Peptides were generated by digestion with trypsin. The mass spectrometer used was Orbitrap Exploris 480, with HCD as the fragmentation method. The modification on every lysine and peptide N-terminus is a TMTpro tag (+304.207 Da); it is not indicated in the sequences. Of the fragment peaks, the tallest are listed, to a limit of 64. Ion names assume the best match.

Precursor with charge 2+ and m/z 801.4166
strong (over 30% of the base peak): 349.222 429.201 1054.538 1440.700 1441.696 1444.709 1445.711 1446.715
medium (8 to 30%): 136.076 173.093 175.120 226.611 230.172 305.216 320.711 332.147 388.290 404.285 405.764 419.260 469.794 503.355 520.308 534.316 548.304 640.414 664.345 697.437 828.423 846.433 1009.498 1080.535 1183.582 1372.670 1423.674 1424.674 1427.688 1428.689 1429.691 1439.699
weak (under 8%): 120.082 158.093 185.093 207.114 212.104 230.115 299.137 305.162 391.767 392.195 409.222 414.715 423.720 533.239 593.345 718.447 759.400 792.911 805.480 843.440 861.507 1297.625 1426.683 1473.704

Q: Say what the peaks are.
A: y1 +R (175.120); y3 +SF (409.222); y5 +AI (593.345); y7 +SY (843.440); y9 +PN (1054.538); y10 +E (1183.582); b1 +N (419.260); b2 +E (548.304); b4 +PN (759.400); b5 +S (846.433); b6 +Y (1009.498); b7 +A (1080.535); y1-17 (158.093); y2-17 (305.162); y3-17 (392.195); b5-18 (828.423); a2 (520.308); parent-17^2 (792.911); int PNS (299.137); int PNSYA (533.239); imm F (120.082); imm Y (136.076); intact tag (305.216)

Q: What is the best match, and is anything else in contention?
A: {"NEPNSYAISFR": "90%"}
Likely interfering peptide: VVHGLQETSGEVKPPSE (3+), giving y3 (332.147); y4 (429.201); b2 (503.355); b3 (640.414); b4 (697.437); y5 (861.507)